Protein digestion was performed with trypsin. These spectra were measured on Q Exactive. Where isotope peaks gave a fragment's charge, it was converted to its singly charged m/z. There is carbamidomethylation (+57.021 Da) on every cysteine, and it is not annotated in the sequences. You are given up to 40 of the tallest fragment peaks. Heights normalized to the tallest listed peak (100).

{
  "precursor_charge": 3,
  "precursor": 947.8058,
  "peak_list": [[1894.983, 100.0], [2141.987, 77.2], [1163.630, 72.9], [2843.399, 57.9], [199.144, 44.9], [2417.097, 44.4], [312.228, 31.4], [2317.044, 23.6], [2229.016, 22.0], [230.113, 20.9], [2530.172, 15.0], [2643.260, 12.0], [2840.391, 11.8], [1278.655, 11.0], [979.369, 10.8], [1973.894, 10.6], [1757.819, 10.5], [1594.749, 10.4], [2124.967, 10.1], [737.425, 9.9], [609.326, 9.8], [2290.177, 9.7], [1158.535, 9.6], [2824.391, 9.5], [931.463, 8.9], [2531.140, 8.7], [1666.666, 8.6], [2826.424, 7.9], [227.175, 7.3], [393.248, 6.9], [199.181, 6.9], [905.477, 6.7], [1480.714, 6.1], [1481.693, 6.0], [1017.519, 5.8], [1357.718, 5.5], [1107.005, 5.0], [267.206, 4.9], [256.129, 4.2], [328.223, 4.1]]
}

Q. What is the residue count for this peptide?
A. Length: 26 residues.

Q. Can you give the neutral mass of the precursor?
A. First m/z − 1.00728, then × 3: 2840.396 Da.

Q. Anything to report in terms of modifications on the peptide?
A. The answer is no.

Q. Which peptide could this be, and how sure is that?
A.
  VVILTSSPASEYNSDDPSEIKTDFVK | 99%

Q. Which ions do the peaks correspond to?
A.
y3 +FVK	393.248
y5 +TD	609.326
y6 +K	737.425
y10	1163.630
y11 +D	1278.655
y13 +SD	1480.714
y14 +N	1594.749
y15 +Y	1757.819
y17 +SE	1973.894
y19 +PA	2141.987
y20 +S	2229.016
y21^2+ +S	1158.535
y22 +T	2417.097
y23 +L	2530.172
y24 +I	2643.260
b2 +VV	199.144
b3 +I	312.228
y19-NH3	2124.967
internal IL-CO	199.181
internal IL	227.175
internal SPA	256.129
internal ILT	328.223

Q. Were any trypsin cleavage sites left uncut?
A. 1, located after K21.

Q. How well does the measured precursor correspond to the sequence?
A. Computed m/z 947.8062, giving -0.4 ppm error.

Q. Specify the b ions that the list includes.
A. b2 and b3.